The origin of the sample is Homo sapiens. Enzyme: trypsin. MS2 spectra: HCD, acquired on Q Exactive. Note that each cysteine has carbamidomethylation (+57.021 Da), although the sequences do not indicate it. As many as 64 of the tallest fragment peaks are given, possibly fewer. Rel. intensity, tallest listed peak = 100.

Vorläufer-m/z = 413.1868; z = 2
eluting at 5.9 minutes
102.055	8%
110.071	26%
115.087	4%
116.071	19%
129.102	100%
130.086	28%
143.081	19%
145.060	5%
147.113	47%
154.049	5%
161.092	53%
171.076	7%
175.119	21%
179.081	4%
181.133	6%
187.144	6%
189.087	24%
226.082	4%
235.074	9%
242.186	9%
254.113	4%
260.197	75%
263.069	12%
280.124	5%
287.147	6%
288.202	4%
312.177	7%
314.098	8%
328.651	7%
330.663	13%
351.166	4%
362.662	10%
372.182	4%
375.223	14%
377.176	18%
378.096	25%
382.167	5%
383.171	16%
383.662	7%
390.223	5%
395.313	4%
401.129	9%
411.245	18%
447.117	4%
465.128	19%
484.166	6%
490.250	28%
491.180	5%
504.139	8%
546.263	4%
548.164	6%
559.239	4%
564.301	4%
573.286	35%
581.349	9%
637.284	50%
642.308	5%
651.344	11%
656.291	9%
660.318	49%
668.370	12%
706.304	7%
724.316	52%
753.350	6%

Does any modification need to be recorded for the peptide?
Reportable modification: yes; oxidation on M3.

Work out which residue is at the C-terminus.
K, that is, lysine.

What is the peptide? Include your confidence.
TSM[Oxidation]DDLK
Match confidence: 0.99

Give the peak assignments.
129.102 y1-18; 130.086 y1-17; 147.113 y1; 161.092 a2; 171.076 b2-18; 189.087 b2; 242.186 y2-18; 260.197 y2; 330.663 y6-64^2; 362.662 y6^2; 375.223 y3; 378.096 int M[Oxidation]DD; 465.128 int SM[Oxidation]DD; 490.250 y4; 491.180 int M[Oxidation]DDL; 548.164 b5-18; 573.286 y5-64; 637.284 y5; 660.318 y6-64; 706.304 y6-18; 724.316 y6

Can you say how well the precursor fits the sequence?
The deviation from the calculated m/z of 413.1866 is +0.6 ppm.

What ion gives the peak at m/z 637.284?
The ion at m/z 637.284 is y5, corresponding to the last 5 residues (MDDLK), charge 1+.

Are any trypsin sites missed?
Count: 0.